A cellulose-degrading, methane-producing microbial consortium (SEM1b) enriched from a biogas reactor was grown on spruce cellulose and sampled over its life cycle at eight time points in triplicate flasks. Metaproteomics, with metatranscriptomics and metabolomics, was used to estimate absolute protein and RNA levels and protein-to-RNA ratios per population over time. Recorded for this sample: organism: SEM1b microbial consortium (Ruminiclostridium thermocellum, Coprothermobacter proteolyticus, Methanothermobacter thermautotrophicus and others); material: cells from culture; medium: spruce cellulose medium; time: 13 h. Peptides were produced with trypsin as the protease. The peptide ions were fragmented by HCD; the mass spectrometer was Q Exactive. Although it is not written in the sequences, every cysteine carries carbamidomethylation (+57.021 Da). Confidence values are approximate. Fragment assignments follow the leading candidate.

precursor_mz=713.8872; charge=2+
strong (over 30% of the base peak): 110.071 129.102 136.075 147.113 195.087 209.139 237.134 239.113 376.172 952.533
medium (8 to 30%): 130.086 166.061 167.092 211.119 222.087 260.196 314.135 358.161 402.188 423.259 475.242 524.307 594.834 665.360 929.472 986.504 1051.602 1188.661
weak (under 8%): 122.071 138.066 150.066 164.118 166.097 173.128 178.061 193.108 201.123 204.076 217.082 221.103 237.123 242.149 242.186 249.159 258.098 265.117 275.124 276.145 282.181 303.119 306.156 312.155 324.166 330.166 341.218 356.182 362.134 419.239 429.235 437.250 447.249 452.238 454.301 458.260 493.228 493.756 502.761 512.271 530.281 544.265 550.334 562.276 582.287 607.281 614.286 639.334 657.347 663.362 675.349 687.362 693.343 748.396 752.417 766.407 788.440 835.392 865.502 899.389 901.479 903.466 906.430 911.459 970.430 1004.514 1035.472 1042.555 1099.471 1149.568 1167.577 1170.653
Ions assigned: 147.113 is y1, 260.196 is y2, 423.259 is y3, 524.307 is y4, 639.334 is y5, 752.417 is y6, 865.502 is y7, 952.533 is y8, 1051.602 is y9, 1188.661 is y10, 594.834 is y10²⁺, 663.362 is y11²⁺, 239.113 is b2, 376.172 is b3, 475.242 is b4, 562.276 is b5, 675.349 is b6, 788.440 is b7, 903.466 is b8, 452.238 is b8²⁺, 1004.514 is b9, 502.761 is b9²⁺, 1167.577 is b10, 129.102 is y1-H2O, 130.086 is y1-NH3, 242.186 is y2-H2O, 1170.653 is y10-H2O, 221.103 is b2-H2O, 358.161 is b3-H2O, 544.265 is b5-H2O, 657.347 is b6-H2O, 986.504 is b9-H2O, 493.756 is b9-H2O²⁺, 1149.568 is b10-H2O, 211.119 is a2, 447.249 is a4, 173.128 is int. SI-CO, 201.123 is int. SI, 209.139 is int. HV-CO, 217.082 is int. DT, 237.123 is int. TY-CO, 237.134 is int. HV, 265.117 is int. TY, 275.124 is int. HH, 306.156 is int. HVS-H2O, 312.155 is int. LDT-H2O, 324.166 is int. HVS, 330.166 is int. LDT, 429.235 is int. SILD, 437.250 is int. HVSI, 493.228 is int. LDTY, 110.071 is Imm-H, 136.075 is Imm-Y
ID: THHVSILDTYIK
Est. probability: 99%
Precursor mass error: -1.2 ppm | Matched intensity: 74% | Bond coverage: 11 of 11 | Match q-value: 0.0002 | Source protein: 3-phosphoshikimate 1-carboxyvinyltransferase (aroA, A3DGD9) | Neutral mass: 1425.760 Da